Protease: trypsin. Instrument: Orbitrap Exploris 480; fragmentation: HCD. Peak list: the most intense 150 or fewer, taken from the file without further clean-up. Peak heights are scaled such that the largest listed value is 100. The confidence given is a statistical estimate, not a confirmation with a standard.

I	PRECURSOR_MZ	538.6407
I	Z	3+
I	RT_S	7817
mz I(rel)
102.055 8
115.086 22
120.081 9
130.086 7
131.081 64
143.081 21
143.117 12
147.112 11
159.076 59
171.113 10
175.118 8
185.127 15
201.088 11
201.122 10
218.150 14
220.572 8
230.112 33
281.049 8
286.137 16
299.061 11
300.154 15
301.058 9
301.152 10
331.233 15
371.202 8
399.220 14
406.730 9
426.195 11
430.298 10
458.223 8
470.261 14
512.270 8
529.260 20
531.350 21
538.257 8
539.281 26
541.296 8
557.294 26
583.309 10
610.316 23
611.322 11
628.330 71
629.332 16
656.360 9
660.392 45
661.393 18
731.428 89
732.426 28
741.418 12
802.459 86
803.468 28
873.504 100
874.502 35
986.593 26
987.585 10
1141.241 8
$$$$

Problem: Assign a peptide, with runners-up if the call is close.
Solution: SAAVDLAIAAAETVLAK
Match probability: 99%
Lower-ranked matches: none close

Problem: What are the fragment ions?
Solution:
  102.055 immonium E
  115.086 internal AA-CO
  130.086 y1-NH3
  131.081 a2
  143.081 internal AA
  143.117 internal AV-CO
  147.112 y1
  159.076 b2
  171.113 internal AV
  185.127 internal LA
  201.088 internal AE
  201.122 y2-NH3
  218.150 y2
  230.112 b3
  286.137 internal AVD
  300.154 internal DLA
  331.233 y3
  426.195 b5-H2O
  430.298 y4
  531.350 y5
  557.294 b6
  610.316 b7-H2O
  611.322 b7-H2O M+1
  628.330 b7
  629.332 b7 M+1
  660.392 y6
  661.393 y6 M+1
  731.428 y7
  732.426 y7 M+1
  741.418 b8
  802.459 y8
  803.468 y8 M+1
  873.504 y9
  874.502 y9 M+1
  986.593 y10

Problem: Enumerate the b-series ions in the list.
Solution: b2, b3, b6, b7 and b8.

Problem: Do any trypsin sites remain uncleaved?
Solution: Count: 0.